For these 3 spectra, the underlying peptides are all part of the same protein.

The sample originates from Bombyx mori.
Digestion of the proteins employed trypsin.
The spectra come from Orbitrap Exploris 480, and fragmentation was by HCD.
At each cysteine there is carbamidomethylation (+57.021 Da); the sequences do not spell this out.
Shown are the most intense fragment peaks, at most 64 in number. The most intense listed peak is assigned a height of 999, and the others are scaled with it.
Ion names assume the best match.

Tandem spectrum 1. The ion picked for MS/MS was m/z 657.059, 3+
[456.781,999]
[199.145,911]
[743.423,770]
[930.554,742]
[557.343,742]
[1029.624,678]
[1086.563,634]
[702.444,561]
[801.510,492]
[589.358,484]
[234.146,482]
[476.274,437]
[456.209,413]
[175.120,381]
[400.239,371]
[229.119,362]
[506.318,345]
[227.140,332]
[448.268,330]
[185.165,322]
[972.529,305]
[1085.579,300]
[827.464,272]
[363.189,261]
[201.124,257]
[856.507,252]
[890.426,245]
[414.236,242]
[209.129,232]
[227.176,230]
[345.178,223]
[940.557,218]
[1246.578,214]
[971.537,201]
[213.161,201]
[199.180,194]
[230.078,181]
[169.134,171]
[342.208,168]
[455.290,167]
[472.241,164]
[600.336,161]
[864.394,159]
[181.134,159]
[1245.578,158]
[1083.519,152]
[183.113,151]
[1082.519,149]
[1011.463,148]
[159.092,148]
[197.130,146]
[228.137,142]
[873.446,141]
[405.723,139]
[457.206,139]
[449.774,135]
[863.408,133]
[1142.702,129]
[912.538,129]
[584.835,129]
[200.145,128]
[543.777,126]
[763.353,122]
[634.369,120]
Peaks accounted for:
| m/z | ion |
|---|---|
| 234.146 | y2 +SK |
| 363.189 | y3 +E |
| 476.274 | y4 +L |
| 589.358 | y5 +L |
| 702.444 | y6 +L |
| 801.510 | y7 +V |
| 930.554 | y8 +E |
| 1029.624 | y9 +V |
| 1142.702 | y10 +L |
| 472.241 | b4 |
| 600.336 | b5 +K |
| 827.464 | b7 +NL |
| 414.236 | b7^2+ |
| 940.557 | b8 +L |
| 584.835 | b10^2+ +VE |
| 634.369 | b11^2+ +V |
| 345.178 | y3-H2O |
| 912.538 | y8-H2O |
| 405.723 | b7-NH3^2+ |
| 455.290 | internal LLVE |
Sequences that fit: {"KLDDKNLLVEVLLLESK": "99%"}

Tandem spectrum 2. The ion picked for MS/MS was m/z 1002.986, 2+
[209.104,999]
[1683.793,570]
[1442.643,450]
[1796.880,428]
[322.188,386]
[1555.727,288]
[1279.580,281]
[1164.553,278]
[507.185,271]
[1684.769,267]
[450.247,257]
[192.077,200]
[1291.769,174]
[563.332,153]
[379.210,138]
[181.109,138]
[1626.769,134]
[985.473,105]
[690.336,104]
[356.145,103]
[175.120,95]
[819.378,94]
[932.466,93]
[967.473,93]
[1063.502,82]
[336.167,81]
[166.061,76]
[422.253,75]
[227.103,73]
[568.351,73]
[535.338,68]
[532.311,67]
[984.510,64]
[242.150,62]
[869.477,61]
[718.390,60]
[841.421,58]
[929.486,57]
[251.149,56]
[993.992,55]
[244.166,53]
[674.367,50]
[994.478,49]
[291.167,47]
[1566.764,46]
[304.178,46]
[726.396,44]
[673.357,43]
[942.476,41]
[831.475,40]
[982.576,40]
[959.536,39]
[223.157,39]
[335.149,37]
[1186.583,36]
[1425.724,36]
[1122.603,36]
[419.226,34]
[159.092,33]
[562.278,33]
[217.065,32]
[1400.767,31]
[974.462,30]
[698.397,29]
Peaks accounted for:
| m/z | ion |
|---|---|
| 175.120 | y1 +R |
| 335.149 | y2 +C |
| 562.278 | y4 +NL |
| 690.336 | y5 +Q |
| 819.378 | y6 +E |
| 932.466 | y7 +L |
| 1063.502 | y8 +M |
| 1164.553 | y9 +T |
| 1279.580 | y10 +D |
| 1442.643 | y11 +Y |
| 1555.727 | y12 +L |
| 1626.769 | y13 +A |
| 1683.793 | y14 +G |
| 1796.880 | y15 +L |
| 967.473 | y16^2+ +H |
| 209.104 | b2 +AH |
| 322.188 | b3 +L |
| 379.210 | b4 +G |
| 450.247 | b5 +A |
| 563.332 | b6 +L |
| 726.396 | b7 +Y |
| 841.421 | b8 +D |
| 942.476 | b9 +T |
| 304.178 | b3-H2O |
| 181.109 | a2 |
| 422.253 | a5 |
| 535.338 | a6 |
| 698.397 | a7 |
| 994.478 | parent-NH3^2+ |
| 223.157 | internal HL-CO |
| 242.150 | internal LGA |
| 251.149 | internal HL |
Sequences that fit: {"AHLGALYDTMLEQNLCR": "99%"}

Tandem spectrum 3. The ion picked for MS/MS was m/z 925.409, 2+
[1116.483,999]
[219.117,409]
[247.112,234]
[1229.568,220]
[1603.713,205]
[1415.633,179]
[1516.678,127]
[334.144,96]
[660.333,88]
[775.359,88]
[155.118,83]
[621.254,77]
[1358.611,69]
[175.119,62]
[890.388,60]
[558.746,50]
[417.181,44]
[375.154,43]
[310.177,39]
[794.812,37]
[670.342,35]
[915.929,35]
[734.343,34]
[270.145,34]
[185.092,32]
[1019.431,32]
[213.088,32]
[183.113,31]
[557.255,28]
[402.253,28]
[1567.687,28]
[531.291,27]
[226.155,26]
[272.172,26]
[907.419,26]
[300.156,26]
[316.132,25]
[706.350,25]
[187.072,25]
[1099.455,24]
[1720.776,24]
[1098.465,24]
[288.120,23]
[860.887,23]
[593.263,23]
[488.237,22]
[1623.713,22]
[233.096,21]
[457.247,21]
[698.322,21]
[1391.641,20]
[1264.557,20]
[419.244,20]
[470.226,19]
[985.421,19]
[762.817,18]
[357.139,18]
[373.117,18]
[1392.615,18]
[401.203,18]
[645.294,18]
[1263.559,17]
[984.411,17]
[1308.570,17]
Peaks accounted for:
| m/z | ion |
|---|---|
| 175.119 | y1 +R |
| 531.291 | y4 +ENI |
| 660.333 | y5 +E |
| 775.359 | y6 +D |
| 890.388 | y7 +D |
| 1019.431 | y8 +E |
| 1116.483 | y9 +P |
| 558.746 | y9^2+ |
| 1229.568 | y10 +L |
| 1358.611 | y11 +E |
| 1415.633 | y12 +G |
| 1516.678 | y13 +T |
| 1603.713 | y14 +S |
| 247.112 | b2 +M[Oxidation]V |
| 334.144 | b3 +S |
| 621.254 | b6 +TGE |
| 734.343 | b7 +L |
| 1098.465 | y9-H2O |
| 1099.455 | y9-NH3 |
| 183.113 | b2-CH4SO |
| 270.145 | b3-CH4SO |
| 316.132 | b3-H2O |
| 417.181 | b4-H2O |
| 557.255 | b6-CH4SO |
| 670.342 | b7-CH4SO |
| 219.117 | a2 |
| 593.263 | a6 |
| 706.350 | a7 |
| 187.072 | internal GE |
| 288.120 | internal TGE |
| 300.156 | internal GEL |
| 375.154 | internal STGE |
| 401.203 | internal TGEL |
Sequences that fit: {"M[Oxidation]VSTGELPEDDEENIR": "99%"}

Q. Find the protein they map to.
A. PCI domain-containing protein (101735320, A0A8R2G7Z2).

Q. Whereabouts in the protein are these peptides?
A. MVSTGELPEDDEENIR (28-43), KLDDKNLLVEVLLLESK (158-174), AHLGALYDTMLEQNLCR (320-336).

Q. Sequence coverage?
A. 12% of the sequence (50 out of 421 residues).